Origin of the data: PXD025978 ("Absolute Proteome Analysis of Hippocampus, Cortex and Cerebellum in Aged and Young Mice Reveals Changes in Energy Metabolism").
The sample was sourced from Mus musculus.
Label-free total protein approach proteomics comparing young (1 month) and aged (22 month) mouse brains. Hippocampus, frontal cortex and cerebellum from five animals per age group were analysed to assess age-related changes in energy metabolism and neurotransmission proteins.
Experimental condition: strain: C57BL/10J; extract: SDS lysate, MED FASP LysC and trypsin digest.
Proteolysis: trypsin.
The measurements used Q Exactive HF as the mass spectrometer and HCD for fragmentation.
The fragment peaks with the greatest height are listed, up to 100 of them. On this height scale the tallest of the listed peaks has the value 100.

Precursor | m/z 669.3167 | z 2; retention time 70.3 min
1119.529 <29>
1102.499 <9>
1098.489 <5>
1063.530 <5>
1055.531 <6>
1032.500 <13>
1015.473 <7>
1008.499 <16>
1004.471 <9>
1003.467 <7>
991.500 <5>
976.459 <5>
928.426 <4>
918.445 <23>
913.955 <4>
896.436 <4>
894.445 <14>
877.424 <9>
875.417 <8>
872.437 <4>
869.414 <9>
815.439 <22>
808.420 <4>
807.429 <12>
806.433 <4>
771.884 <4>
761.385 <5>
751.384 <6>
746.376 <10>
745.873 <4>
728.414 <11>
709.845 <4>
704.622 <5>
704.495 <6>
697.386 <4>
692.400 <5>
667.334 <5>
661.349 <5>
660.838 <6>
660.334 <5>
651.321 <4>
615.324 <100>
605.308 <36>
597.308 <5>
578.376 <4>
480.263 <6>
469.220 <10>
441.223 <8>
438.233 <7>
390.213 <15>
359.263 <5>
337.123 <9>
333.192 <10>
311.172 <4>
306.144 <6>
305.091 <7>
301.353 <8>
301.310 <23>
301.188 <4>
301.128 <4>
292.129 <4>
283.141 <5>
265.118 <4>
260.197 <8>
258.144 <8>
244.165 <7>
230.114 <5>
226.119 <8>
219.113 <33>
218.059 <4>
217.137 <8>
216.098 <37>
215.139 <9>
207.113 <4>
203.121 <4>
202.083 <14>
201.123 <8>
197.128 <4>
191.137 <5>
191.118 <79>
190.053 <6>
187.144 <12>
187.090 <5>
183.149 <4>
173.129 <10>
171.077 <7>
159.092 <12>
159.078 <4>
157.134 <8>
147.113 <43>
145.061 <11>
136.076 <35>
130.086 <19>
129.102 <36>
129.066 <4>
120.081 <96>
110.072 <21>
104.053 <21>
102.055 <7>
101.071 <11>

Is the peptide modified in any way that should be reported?
No, nothing to report.

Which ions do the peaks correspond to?
- 147.113: y1
- 333.192: y2
- 390.213: y3
- 615.324: y5
- 728.414: y6
- 815.439: y7
- 918.445: y8
- 1032.500: y9
- 1119.529: y10
- 219.113: b2
- 306.144: b3
- 129.102: y1-H2O
- 130.086: y1-NH3
- 1015.473: y9-NH3
- 1102.499: y10-NH3
- 191.118: a2
- 173.129: int SL-CO
- 201.123: int SL
- 202.083: int SN
- 218.059: int NC
- 226.119: int PQ
- 283.141: int PQG
- 305.091: int SNC
- 469.220: int PQGW
- 101.071: Imm-Q
- 120.081: Imm-F
- 159.092: Imm-W

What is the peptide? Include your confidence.
AFSNCSLPQGWK
Confidence: very strong, 99%
Could also be: n/a